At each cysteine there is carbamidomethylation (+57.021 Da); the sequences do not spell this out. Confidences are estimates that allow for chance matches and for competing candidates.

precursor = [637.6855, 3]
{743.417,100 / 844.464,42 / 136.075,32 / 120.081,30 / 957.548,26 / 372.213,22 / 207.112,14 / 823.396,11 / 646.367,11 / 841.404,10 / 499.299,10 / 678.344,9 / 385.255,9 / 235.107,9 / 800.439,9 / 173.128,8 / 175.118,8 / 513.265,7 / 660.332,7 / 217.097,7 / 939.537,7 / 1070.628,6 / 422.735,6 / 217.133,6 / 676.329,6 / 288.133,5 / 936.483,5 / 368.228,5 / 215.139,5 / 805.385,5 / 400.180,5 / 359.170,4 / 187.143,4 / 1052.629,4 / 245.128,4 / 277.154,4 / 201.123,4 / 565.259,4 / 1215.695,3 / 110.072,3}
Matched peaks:
imm. F	120.08
imm. Y	136.08
y1+	175.12
LT-CO internal	187.14
a2+	207.11
LT internal	215.14
b2-H2O+	217.10
PF-CO internal	217.13
b2+	235.11
PF internal	245.13
LY internal	277.15
b3-H2O+	288.13
PFN internal	359.17
y3-NH3+	368.23
y6++	372.21
y3+	385.26
y7++	422.74
y4+	499.30
b6+	565.26
y5+	646.37
b7-H2O+	660.33
b7+	678.34
y6+	743.42
b8-H2O+	823.40
b8+	841.40
y7+	844.46
b9-H2O+	936.48
y8-H2O+	939.54
y8+	957.55
y9-H2O+	1052.63
y9+	1070.63
y10-H2O+	1215.70
Ranked matches:
* FSATSALYILTPFNPLR (weak, 50%)
* FSATSALYILTPFNPIR (weak, 50%)
The sequence fits with Ile and with Leu.
Measured neutral mass: 1910.035 Da

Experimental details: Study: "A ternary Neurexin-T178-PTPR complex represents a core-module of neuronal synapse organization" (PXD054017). Species in the dataset: Mus musculus and Rattus norvegicus. Sample conditions: material: brain membrane fraction; treatment: none (input membranes); method: Q Exactive HF-X, HCD top25. Proteins were proteolysed with trypsin. MS2 fragmentation method: HCD.